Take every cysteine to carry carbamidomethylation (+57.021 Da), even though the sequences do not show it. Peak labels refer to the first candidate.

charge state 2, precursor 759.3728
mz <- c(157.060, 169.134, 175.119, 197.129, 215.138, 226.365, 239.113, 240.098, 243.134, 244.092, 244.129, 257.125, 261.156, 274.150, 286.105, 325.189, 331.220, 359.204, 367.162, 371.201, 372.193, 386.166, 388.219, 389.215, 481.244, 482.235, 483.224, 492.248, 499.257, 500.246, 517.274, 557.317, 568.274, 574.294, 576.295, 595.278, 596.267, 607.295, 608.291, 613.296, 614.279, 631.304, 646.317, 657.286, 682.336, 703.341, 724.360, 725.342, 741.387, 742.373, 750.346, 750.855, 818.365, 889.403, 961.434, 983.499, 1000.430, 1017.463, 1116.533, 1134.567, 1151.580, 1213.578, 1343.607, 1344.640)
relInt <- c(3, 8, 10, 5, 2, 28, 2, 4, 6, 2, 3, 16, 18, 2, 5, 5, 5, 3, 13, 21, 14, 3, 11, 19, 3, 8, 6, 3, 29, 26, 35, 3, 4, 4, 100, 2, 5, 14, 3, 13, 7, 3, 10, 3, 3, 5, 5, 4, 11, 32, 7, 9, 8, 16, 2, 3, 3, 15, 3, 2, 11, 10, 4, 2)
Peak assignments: 175.119 is y1; 331.220 is y2; 367.162 is b4; 492.248 is y8^2+; 557.317 is y4; 576.295 is y10^2+; 682.336 is y12^2+; 750.855 is p-17^2+; 961.434 is b10; 983.499 is y8; 1134.567 is y10-17; 1151.580 is y10
Rank 1: PGPDPAPEAEPERR
Certainty: leaning
Observed mass: 1516.731 Da

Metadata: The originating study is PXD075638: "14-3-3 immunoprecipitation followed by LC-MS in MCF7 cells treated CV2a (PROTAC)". Origin (species): Homo sapiens. Experimental condition: strain: MCF7; material: cells; extract: pan-14-3-3 immunoprecipitation. The digestion used trypsin. MS instrument: Orbitrap Exploris 480 | fragmentation: HCD.